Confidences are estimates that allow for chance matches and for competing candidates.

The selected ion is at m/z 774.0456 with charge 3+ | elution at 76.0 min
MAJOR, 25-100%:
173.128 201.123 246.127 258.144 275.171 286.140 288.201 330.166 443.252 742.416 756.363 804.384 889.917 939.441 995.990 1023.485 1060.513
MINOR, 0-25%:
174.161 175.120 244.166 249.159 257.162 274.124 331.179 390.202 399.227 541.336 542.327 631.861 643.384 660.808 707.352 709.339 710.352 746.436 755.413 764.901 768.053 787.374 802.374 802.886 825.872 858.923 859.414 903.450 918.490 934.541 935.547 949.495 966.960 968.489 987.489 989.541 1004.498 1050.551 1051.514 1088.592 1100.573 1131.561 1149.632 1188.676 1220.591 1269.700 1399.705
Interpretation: SLEIVKDWESETVGNKDDQK
ID confidence: 0.99
Also possible: none
Elemental formula: C99H158N26O38 | Theoretical neutral mass: 2319.1230 Da | Error: -3.5 ppm | Bonds covered: 11 of 19 | Precursor neutral mass: 2319.115 Da
Peak labels:
- a2, 173.13
- b2, 201.12
- y2-18, 257.16
- y2-17, 258.14
- y2, 275.17
- b3, 330.17
- y3, 390.20
- b4, 443.25
- b5, 542.33
- b12^2, 709.34
- prec-18^3, 768.05
- y7-17, 787.37
- y7, 804.38
- y14^2, 825.87
- y15^2, 889.92
- y8, 903.45
- y16^2, 939.44
- y9-17, 987.49
- y17^2, 995.99
- y9, 1004.50
- b18^2, 1023.49
- y18-18^2, 1051.51
- y18^2, 1060.51
- b9, 1100.57
- y11, 1220.59

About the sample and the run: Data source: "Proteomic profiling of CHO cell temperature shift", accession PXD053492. The origin of the sample is Cricetulus griseus. The sample: strain: CHO-K1 (monoclonal antibody producing); material: cells; medium: SFM-II; treatment: 37 °C (no shift). Digestion protease: trypsin. Precursors were fragmented using HCD; instrument: Orbitrap Eclipse.